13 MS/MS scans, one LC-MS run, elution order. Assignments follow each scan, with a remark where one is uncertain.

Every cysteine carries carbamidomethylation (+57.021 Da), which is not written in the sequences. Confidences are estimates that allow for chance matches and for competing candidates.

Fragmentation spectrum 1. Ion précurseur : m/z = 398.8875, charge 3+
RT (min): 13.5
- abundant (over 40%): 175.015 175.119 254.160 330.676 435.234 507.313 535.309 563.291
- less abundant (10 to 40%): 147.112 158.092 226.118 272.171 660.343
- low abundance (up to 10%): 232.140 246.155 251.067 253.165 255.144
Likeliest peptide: IRQHPQYPR
Posterior probability: 95%
Bond coverage: 5 of 8
Precursor neutral mass: 1193.641 Da
Order not fixed by the main ion series: I1-H4
Peak identities: 175.119: y1; 272.171: y2; 435.234: y3; 563.291: y4; 660.343: y5; 330.676: y5++; 535.309: b4; 158.092: y1-NH3; 254.160: y2-H2O; 255.144: y2-NH3; 253.165: b2-NH3; 507.313: a4; 226.118: PQ internal

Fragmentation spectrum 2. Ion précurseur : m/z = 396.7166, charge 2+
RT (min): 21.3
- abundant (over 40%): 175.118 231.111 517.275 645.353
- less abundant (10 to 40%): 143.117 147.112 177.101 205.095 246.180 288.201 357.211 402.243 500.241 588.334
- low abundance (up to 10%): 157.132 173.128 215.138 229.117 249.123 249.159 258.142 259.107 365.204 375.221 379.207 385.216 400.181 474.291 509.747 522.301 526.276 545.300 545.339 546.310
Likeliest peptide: FGNVEVK
Posterior probability: 95%
Bond coverage: 6 of 6
Precursor neutral mass: 791.419 Da
Order not fixed by the main ion series: none
Peak identities: 147.112: y1; 246.180: y2; 375.221: y3; 474.291: y4; 588.334: y5; 645.353: y6; 205.095: b2; 357.211: y3-H2O; 177.101: a2; 229.117: VE internal; 400.181: GNVE internal

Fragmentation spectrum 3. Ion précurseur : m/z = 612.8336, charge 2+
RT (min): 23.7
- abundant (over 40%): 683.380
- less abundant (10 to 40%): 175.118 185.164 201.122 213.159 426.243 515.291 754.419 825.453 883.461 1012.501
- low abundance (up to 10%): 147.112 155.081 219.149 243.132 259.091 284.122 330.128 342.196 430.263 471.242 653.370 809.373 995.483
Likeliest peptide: VIEEAPAPGVSR
Posterior probability: 98%
Bond coverage: 6 of 11
Precursor neutral mass: 1223.653 Da
Order not fixed by the main ion series: V1-I2, P6-A7, P8-S11
Peak identities: 175.118: y1; 515.291: y5; 683.380: y7; 754.419: y8; 883.461: y9; 1012.501: y10; 213.159: b2; 342.196: b3; 471.242: b4; 995.483: y10-NH3; 185.164: a2; 155.081: PG internal; 243.132: IE internal; 259.091: EE internal; 330.128: EEA internal

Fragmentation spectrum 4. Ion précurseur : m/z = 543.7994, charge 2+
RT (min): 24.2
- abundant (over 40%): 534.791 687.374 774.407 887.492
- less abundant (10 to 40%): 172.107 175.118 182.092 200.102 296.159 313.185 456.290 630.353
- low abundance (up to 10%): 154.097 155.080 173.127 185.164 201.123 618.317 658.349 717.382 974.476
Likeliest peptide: QALSGSSPLAR
Posterior probability: 95%
Bond coverage: 6 of 10
Precursor neutral mass: 1085.584 Da
Order not fixed by the main ion series: Q1-A2, P8-A10
Peak identities: 175.118: y1; 456.290: y4; 630.353: y6; 687.374: y7; 774.407: y8; 887.492: y9; 200.102: b2; 313.185: b3; 182.092: b2-H2O; 296.159: b3-NH3; 172.107: a2; 534.791: prec-H2O++; 173.127: LS-CO internal; 201.123: LS internal

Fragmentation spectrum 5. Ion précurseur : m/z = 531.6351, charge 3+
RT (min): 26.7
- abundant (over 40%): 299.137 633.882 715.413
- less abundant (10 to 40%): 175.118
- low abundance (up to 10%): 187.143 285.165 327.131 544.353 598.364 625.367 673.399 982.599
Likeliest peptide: YYAGRPVIEQIKR
Posterior probability: 99%
Bond coverage: 7 of 12
Precursor neutral mass: 1591.883 Da
Order not fixed by the main ion series: G4-R5, P6-I8, Q10-K12
Peak identities: 175.118: y1; 544.353: y4; 673.399: y5; 982.599: y8; 598.364: y10++; 633.882: y11++; 715.413: y12++; 327.131: b2; 625.367: y11-NH3++; 299.137: a2; 285.165: AGR internal

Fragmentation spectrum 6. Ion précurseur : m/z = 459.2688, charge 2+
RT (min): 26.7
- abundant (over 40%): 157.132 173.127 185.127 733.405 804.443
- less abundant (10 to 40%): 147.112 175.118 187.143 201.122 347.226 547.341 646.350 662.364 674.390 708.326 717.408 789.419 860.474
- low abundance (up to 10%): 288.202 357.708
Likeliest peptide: LAADSITVK
Posterior probability: 95%
Bond coverage: 6 of 8
Precursor neutral mass: 916.523 Da
Order not fixed by the main ion series: S5-I6, T7-V8
Peak identities: 147.112: y1; 347.226: y3; 547.341: y5; 662.364: y6; 733.405: y7; 804.443: y8; 185.127: b2; 157.132: a2; 173.127: SI-CO internal; 201.122: SI internal

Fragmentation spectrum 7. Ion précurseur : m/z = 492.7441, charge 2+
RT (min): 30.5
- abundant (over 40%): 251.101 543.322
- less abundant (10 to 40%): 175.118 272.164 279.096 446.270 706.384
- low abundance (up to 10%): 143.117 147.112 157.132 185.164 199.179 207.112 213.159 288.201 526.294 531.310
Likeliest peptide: DYYPGTLR
Posterior probability: 90%
Bond coverage: 5 of 7
Precursor neutral mass: 983.474 Da
Order not fixed by the main ion series: D1-Y2, G5-T6
Peak identities: 175.118: y1; 288.201: y2; 446.270: y4; 543.322: y5; 272.164: y5++; 706.384: y6; 279.096: b2; 526.294: y5-NH3; 251.101: a2

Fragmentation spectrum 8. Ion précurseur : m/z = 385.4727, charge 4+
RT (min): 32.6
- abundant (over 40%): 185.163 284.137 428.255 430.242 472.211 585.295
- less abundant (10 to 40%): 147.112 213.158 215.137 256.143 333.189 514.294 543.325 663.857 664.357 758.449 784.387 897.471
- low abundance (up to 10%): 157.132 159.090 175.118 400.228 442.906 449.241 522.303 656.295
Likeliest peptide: VLAERDPSKLPWK
Posterior probability: 99%
Bond coverage: 7 of 12
Precursor neutral mass: 1537.862 Da
Order not fixed by the main ion series: V1-L2, A3-D6, S8-K9
Peak identities: 147.112: y1; 333.189: y2; 430.242: y3; 543.325: y4; 758.449: y6; 428.255: y7++; 663.857: y11++; 442.906: y11+++; 213.158: b2; 185.163: a2; 256.143: PW-CO internal; 284.137: PW internal; 472.211: AERD internal; 159.090: imm W; 664.357: y11++ isotope

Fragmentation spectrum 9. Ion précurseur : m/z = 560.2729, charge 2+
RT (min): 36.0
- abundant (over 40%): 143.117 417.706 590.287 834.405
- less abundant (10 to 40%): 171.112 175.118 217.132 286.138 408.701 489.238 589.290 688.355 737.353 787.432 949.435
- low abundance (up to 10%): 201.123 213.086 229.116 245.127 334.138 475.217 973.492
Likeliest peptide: GIDPFTGQER
Posterior probability: 95%
Bond coverage: 6 of 9
Precursor neutral mass: 1118.531 Da
Order not fixed by the main ion series: G1-I2, G7-E9
Peak identities: 175.118: y1; 489.238: y4; 590.287: y5; 737.353: y6; 834.405: y7; 417.706: y7++; 949.435: y8; 475.217: y8++; 171.112: b2; 286.138: b3; 408.701: y7-H2O++; 143.117: a2; 201.123: ID-CO internal; 213.086: DP internal; 217.132: PF-CO internal; 229.116: ID internal; 245.127: PF internal

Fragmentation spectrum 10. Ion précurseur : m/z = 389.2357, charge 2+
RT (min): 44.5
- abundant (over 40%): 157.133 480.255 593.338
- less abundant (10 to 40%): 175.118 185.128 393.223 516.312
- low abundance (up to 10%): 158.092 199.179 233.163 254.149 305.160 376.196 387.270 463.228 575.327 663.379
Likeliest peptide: ALLSAFR
Posterior probability: 85%
Bond coverage: 4 of 6
Precursor neutral mass: 776.457 Da
Order not fixed by the main ion series: A1-L2, A5-F6
Peak identities: 175.118: y1; 393.223: y3; 480.255: y4; 593.338: y5; 185.128: b2; 158.092: y1-NH3; 305.160: y2-NH3; 376.196: y3-NH3; 463.228: y4-NH3; 575.327: y5-H2O; 157.133: a2

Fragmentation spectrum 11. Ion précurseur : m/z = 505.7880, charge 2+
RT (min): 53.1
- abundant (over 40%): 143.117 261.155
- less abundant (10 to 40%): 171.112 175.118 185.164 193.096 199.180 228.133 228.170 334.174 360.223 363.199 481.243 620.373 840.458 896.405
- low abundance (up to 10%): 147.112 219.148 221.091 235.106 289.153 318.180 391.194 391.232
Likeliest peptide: GLGYLFVKN
Posterior probability: 75%
Precursor neutral mass: 1009.561 Da
Peak identities: 261.155: y2; 360.223: y3; 620.373: y5; 840.458: y7; 171.112: b2; 228.133: b3; 391.194: b4; 143.117: a2; 363.199: a4; 193.096: GY-CO internal; 221.091: GY internal; 228.170: VK internal; 334.174: LGY internal; 481.243: GYLF internal

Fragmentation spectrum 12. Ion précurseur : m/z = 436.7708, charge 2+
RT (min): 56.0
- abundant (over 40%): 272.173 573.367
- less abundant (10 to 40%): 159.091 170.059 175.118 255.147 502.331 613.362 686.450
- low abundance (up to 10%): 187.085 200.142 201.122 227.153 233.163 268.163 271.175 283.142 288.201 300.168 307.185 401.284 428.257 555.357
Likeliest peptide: WIATLLR
Posterior probability: 99%
Bond coverage: 6 of 6
Precursor neutral mass: 871.527 Da
Order not fixed by the main ion series: none
Peak identities: 175.118: y1; 288.201: y2; 401.284: y3; 502.331: y4; 573.367: y5; 686.450: y6; 300.168: b2; 271.175: y2-NH3; 555.357: y5-H2O; 272.173: a2; 428.257: prec-NH3++; 159.091: imm W

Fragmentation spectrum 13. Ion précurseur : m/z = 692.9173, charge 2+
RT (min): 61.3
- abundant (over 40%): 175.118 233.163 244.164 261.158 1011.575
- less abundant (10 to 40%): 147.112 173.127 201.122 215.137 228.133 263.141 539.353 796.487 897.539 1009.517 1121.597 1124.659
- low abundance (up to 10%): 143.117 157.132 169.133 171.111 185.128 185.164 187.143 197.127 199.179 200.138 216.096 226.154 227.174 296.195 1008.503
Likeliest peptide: IFINTGSLPVVPK
Posterior probability: 99%
Bond coverage: 7 of 12
Precursor neutral mass: 1383.820 Da
Order not fixed by the main ion series: I1-F2, G6-L8, P9-V11
Peak identities: 147.112: y1; 244.164: y2; 539.353: y5; 796.487: y8; 897.539: y9; 1011.575: y10; 1124.659: y11; 261.158: b2; 226.154: y2-H2O; 233.163: a2; 169.133: PV-CO internal; 173.127: SL-CO internal; 197.127: PV internal; 200.138: IN-CO internal; 201.122: SL internal; 216.096: NT internal; 228.133: IN internal; 296.195: PVV internal

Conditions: The enzyme used for digestion was trypsin. Measurements were performed with Q Exactive as the instrument.